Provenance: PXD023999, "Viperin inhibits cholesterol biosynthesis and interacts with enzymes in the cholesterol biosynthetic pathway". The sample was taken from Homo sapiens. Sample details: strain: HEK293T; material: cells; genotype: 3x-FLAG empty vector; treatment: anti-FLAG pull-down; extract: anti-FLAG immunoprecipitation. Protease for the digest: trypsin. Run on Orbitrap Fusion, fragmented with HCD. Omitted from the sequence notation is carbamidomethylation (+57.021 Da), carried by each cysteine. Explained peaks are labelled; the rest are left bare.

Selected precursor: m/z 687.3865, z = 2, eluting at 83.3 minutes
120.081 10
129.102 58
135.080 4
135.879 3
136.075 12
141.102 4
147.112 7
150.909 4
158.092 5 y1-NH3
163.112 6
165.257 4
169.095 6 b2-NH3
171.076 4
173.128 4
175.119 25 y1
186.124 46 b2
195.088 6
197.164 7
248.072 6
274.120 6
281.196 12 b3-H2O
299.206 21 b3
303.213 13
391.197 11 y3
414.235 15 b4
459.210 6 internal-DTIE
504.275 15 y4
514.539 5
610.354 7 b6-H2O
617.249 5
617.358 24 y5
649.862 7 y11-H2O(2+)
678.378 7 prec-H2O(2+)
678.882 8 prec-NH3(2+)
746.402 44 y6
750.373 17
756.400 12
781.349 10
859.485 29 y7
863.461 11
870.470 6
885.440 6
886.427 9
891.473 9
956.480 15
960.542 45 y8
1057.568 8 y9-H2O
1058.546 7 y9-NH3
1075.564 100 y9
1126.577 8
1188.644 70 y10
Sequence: GKIDTIEIITDR (prob. 0.99)
Mods: none | Formula: C59H104N16O21 | Share of listed intensity explained: 65% | Cleavages seen: 9 of 11 | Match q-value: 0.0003 | From protein: Heterogeneous nuclear ribonucleoproteins A2/B1 (HNRNPA2B1, P22626) | Residues: 136-147 | Organism: Homo sapiens | Observed mass: 1372.758 Da | Termini: one end was not made by the enzyme